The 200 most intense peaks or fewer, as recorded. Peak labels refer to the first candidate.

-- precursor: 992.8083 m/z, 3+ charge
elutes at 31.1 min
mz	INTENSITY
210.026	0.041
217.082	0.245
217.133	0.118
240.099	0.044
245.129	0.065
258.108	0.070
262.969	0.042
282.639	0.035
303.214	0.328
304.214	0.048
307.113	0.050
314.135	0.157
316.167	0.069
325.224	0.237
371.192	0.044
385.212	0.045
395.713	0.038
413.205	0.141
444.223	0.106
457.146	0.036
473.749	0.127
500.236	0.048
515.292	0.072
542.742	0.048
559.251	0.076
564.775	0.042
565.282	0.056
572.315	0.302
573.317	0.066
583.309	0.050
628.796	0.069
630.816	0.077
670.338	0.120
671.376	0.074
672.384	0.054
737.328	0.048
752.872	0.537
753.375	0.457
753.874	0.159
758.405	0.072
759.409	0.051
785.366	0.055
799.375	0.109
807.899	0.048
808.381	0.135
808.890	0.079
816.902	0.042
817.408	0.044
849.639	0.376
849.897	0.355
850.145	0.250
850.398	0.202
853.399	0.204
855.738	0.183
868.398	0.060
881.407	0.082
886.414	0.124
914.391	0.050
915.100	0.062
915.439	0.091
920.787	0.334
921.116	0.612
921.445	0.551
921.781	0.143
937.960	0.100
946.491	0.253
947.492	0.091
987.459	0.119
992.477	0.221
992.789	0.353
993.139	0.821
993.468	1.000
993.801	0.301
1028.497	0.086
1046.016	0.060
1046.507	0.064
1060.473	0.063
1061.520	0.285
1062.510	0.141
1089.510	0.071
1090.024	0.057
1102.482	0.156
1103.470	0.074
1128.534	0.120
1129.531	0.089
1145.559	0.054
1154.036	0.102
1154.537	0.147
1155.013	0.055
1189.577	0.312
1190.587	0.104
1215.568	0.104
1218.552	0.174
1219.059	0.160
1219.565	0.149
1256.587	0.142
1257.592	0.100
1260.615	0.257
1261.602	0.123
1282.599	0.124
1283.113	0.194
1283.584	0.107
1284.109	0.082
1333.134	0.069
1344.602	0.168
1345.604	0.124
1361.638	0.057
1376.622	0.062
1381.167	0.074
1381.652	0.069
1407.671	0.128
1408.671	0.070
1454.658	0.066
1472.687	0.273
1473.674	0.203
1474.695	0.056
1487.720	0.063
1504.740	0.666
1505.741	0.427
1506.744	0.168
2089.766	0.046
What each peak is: 303.21 -> y2, 515.29 -> y4, 572.32 -> y5, 671.38 -> y6, 758.41 -> y7, 946.49 -> y9, 473.75 -> y9²⁺, 1061.52 -> y10, 1189.58 -> y11, 1260.62 -> y12, 630.82 -> y12²⁺, 1407.67 -> y13, 1504.74 -> y14, 752.87 -> y14²⁺, 816.90 -> y15²⁺, 881.41 -> y16²⁺, 937.96 -> y17²⁺, 1046.02 -> y19²⁺, 1089.51 -> y20²⁺, 1154.04 -> y21²⁺, 1218.55 -> y22²⁺, 1282.60 -> y23²⁺, 217.08 -> b2, 314.14 -> b3, 413.21 -> b4, 670.34 -> b6, 799.38 -> b7, 886.41 -> b8, 1102.48 -> b10, 1215.57 -> b11, 1344.60 -> b12, 1472.69 -> b13, 785.37 -> b14²⁺, 371.19 -> y7-NH3²⁺, 1487.72 -> y14-NH3, 807.90 -> y15-H2O²⁺, 808.38 -> y15-NH3²⁺, 868.40 -> b8-H2O, 542.74 -> b10-H2O²⁺, 1454.66 -> b13-H2O, 849.90 -> b15-H2O²⁺, 217.13 -> int. PF-CO, 240.10 -> int. EQ-H2O, 245.13 -> int. PF, 258.11 -> int. EQ, 316.17 -> int. PFA, 325.22 -> int. PVK, 444.22 -> int. QPFA, 500.24 -> int. ELEQ, 559.25 -> int. PFAQD, 583.31 -> int. PVKEE, 573.32 -> y5 isotope, 672.38 -> y6 isotope, 753.38 -> y14²⁺ isotope, 753.87 -> y14²⁺ 2nd isotope, 759.41 -> y7 isotope, 817.41 -> y15²⁺ isotope, 850.40 -> b15-H2O²⁺ isotope, 947.49 -> y9 isotope, 1154.54 -> y21²⁺ isotope, 1190.59 -> y11 isotope, 1219.06 -> y22²⁺ isotope, 1219.57 -> y22²⁺ 2nd isotope, 1345.60 -> b12 isotope, 1408.67 -> y13 isotope, 1505.74 -> y14 isotope, 1506.74 -> y14 2nd isotope
Putative IDs:
* SEPVKEESSELEQPFAQDTSSVGPDRK	99%
Modified residues: none | Formula: C125H198N34O50 | Monoisotopic mass: 2975.3996 Da | Precursor error: +1.2 ppm | Share of listed intensity explained: 54% | Bonds covered: 21 of 26 | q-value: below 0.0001

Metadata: Sample organism: Homo sapiens. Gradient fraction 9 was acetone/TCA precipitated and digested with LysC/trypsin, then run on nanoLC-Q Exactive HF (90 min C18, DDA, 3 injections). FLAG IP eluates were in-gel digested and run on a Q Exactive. Digest: trypsin.